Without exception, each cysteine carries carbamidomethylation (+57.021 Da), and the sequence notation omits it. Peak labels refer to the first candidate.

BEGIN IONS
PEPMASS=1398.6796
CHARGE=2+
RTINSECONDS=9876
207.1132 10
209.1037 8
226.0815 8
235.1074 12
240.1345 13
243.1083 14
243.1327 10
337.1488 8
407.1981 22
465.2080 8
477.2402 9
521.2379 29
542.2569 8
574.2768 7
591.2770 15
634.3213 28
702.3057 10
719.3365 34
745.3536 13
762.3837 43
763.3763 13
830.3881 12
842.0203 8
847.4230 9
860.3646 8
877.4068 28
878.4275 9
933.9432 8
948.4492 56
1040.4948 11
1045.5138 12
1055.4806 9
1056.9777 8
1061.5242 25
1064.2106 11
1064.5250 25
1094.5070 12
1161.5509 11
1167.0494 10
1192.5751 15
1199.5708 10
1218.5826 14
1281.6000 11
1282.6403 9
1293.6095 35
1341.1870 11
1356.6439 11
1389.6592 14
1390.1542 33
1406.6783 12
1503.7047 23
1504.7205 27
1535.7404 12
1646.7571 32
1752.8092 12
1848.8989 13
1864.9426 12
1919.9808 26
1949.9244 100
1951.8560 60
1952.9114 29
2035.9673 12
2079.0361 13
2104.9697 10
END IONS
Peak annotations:
1949.9244  y17+
948.4492  y8+
762.3837  y6+
1293.6095  y11+
719.3365  b6+
1390.1542  precursor-NH3++
1646.7571  y14-H2O+
521.2379  y4+
877.4068  y7+
634.3213  y5+
1504.7205  b13+ 13C
1061.5242  y9+
1503.7047  b13+
407.1981  y3+
591.2770  b5+
1192.5751  y10+
1389.6592  precursor-H2O++
243.1083  int(NQ)
1848.8989  b16+
745.3536  y6-NH3+
1535.7404  y13+
1045.5138  b9+
830.3881  b7-NH3+
1406.6783  y12+
235.1074  b2+
1281.6000  y22++
702.3057  b6-NH3+
243.1327  int(LE)
207.1132  a2+
477.2402  b4+
847.4230  b7+
Leading candidate: SFLENQKPTSEEITMIADQLNMEK
Confidence: 0.99
Next best: n/a
Modifications: none | Explained intensity: 62% | Protein match: POU domain, class 2, transcription factor 1 (POU2F1, P14859) | Position in protein: 397-420 | Taxon: Homo sapiens

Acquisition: Species of origin: Homo sapiens. Sample details: strain: LoVo. Proteins were proteolysed with trypsin. Fragmentation was done with HCD.